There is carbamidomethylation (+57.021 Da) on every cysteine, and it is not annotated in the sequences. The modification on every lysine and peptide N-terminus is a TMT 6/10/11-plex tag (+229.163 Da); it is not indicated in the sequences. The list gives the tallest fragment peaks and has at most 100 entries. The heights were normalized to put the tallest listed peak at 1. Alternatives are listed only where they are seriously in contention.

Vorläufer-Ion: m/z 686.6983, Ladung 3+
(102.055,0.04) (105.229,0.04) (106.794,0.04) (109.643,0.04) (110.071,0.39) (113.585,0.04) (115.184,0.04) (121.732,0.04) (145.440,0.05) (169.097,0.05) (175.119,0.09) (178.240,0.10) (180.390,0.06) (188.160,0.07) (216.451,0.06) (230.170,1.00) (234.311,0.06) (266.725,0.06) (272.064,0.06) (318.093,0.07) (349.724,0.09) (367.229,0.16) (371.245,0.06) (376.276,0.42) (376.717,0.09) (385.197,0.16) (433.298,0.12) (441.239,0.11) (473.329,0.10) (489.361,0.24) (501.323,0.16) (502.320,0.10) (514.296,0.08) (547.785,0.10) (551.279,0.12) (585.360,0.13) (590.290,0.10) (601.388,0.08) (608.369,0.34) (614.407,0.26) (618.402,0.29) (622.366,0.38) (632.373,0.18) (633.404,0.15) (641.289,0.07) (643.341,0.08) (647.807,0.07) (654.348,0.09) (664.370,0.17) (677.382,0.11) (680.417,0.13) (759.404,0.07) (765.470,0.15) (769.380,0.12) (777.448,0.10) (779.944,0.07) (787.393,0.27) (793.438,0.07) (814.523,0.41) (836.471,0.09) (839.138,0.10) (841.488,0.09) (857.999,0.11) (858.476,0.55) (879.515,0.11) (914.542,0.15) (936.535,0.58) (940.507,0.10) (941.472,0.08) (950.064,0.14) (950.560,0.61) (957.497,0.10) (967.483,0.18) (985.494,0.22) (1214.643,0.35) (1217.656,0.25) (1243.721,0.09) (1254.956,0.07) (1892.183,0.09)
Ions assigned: 376.28 -> y1 +K, 489.36 -> y2 +L, 618.40 -> y3 +E, 765.47 -> y4 +F, 879.52 -> y5 +N, 936.54 -> y6 +G, 367.23 -> b1 +H, 514.30 -> b2 +F, 643.34 -> b3 +E, 787.39 -> b5 +GS, 985.49 -> b7 +PT, 590.29 -> b9 2+ +HG, 769.38 -> b5-H2O, 385.20 -> b5-H2O 2+, 967.48 -> b7-H2O, 957.50 -> a7, 102.06 -> imm. E, 110.07 -> imm. H, 230.17 -> intact tag
Match: HFEGSPTHGNFELK [near certain]
Mods: only the fixed ones
Chemical formula: C88[13C]8H142N22[15N]2O26
Theoretical neutral mass: 2057.0736 Da
Precursor mass error: -0.3 ppm
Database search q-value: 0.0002
Species: Felis catus

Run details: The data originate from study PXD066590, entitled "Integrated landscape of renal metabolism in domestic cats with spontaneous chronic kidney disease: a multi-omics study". Organism of origin: Felis catus. Sample conditions: material: kidney medulla. The enzyme used for digestion was trypsin. Mass spectrometer used: Orbitrap Fusion Lumos.